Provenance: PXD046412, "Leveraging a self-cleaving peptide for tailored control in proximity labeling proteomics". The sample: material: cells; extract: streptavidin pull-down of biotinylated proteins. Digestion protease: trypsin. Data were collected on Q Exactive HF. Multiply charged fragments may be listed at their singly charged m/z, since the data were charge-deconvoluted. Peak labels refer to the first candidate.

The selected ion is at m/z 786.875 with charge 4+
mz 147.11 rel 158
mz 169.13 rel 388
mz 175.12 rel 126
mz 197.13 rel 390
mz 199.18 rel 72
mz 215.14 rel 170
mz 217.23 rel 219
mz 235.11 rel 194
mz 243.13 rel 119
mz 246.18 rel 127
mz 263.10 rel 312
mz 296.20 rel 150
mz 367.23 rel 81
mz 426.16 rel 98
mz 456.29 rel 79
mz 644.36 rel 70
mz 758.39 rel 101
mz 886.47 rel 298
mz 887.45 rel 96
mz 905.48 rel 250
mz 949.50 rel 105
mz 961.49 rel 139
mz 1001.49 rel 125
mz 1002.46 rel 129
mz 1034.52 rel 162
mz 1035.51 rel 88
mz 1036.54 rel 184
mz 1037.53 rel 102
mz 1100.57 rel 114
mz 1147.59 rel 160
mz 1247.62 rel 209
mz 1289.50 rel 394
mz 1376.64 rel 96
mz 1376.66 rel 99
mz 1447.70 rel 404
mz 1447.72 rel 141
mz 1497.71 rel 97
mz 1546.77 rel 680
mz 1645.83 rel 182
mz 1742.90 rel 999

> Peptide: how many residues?
A total of 27 residues.

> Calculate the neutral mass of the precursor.
3143.471 Da. Working: subtract the proton mass 1.00728 from the m/z, then multiply by 4.

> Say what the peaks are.
147.11 [y(1) +K]; 246.18 [y(2) +V]; 886.47 [y(7)]; 1001.49 [y(8) +D]; 1247.62 [y(10) +FV]; 1376.66 [y(11) +E]; 1447.70 [y(12) +A]; 1546.77 [y(13) +V]; 1742.90 [y(15) +PV]; 243.13 [b(2) +LE]; 1289.50 [b(11)]; 1376.64 [b(24)-18^2]; 215.14 [a(2)]; 169.13 [int. PV-28]; 197.13 [int. PV]; 296.20 [int. PVV]; 367.23 [int. PVVA]

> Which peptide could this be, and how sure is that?
LEKEEEEDDGDLPVVAEFVDERPEEVK
P(correct): 99%

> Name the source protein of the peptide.
BUD13 homolog (BUD13, Q9BRD0), residues 66 to 92.

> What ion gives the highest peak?
That peak, m/z 1742.90, is y(15): the last 15 residues (PVVAEFVDERPEEVK), charge 1+.